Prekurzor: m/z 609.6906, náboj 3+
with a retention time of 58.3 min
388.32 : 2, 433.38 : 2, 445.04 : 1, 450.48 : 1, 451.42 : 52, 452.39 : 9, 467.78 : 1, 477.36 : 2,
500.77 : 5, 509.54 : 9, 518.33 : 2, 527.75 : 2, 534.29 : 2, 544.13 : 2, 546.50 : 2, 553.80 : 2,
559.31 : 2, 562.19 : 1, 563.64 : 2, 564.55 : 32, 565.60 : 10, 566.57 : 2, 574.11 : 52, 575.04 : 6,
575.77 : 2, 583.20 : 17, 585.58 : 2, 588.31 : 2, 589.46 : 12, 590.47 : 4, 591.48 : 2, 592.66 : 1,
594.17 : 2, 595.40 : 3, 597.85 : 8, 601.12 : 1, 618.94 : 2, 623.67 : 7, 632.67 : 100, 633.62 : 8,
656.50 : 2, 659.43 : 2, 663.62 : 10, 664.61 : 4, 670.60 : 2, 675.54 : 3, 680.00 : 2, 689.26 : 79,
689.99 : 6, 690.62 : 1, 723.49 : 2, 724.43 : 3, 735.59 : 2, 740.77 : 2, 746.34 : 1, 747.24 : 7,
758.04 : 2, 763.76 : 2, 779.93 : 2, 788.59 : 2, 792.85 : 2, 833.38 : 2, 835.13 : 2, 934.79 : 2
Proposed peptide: [+304.2071]-GGGLPM[+15.9949]TTEVLK[+304.2071], 99%
Modifications: a TMTpro tag on the N-terminus, oxidation on M6 and a TMTpro tag on K12; Theoretical neutral mass: 1826.0469 Da; Matched intensity: 75%; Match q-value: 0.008; From protein: Pleckstrin homology domain-containing family A member 2 (PLEKHA2, Q9HB19); Observed mass: 1826.050 Da; Residues the ladder does not order: G1-L4, P5-T7, T8-E9
Annotation: {"y(1)": 451.42, "y(1) isotope": 452.39, "b(8)-H2O++": 509.54, "y(2)": 564.55, "y(2) isotope": 565.60, "b(9)-H2O++": 574.11, "b(9)++": 583.20, "b(4)": 589.46, "b(4) isotope": 590.47, "b(10)++": 632.67, "y(3)": 663.62, "y(3) isotope": 664.61, "b(11)++": 689.26, "b(7)": 934.79}

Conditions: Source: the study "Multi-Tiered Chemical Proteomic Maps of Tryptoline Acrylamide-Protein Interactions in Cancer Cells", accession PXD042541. Species: Homo sapiens. Sample conditions: strain: Ramos; material: cells. The protease used was trypsin. How were the ions fragmented? By CID. MS2 resolution: low (0.5 m/z tolerance).